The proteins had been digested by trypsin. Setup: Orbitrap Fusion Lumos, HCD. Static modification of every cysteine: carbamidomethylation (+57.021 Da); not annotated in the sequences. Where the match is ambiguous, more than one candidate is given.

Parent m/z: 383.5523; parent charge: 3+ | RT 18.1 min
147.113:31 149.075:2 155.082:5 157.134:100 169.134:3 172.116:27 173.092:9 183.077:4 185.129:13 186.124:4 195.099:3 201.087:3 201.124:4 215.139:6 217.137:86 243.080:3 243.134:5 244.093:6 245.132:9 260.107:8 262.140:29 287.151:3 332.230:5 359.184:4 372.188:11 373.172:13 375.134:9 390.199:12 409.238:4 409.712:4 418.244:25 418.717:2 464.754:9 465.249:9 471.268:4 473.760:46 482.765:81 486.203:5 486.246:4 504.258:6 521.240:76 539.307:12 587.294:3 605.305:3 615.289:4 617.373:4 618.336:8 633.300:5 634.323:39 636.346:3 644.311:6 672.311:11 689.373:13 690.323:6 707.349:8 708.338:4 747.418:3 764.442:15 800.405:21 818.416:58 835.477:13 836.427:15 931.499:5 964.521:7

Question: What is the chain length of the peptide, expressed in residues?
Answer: Residues: 10.

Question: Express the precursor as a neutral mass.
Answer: Neutral mass = 3 × (m/z − 1.00728) = 1147.635 Da.

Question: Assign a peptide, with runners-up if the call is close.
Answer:
1. AIEAFREGKK	secure, 99%

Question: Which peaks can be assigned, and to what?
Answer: 147.113 [y(1)] | 157.134 [a(2)] | 185.129 [b(2)] | 332.230 [y(3)] | 409.238 [y(7)-H2O^2+] | 418.244 [y(7)^2+] | 471.268 [internal REGK] | 473.760 [y(8)-H2O^2+] | 482.765 [y(8)^2+] | 504.258 [internal EAFR] | 539.307 [y(9)^2+] | 617.373 [y(5)] | 747.418 [y(6)-NH3] | 764.442 [y(6)] | 835.477 [y(7)] | 964.521 [y(8)]

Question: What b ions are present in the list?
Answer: b2.

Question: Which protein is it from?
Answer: Probable ATP-dependent RNA helicase DDX41 (DDX41, Q9UJV9, Homo sapiens), residues 474 to 483; number of other genes with the same peptide: 1.

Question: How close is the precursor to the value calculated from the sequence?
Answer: Calculated m/z: 383.5523; error: +0.1 ppm.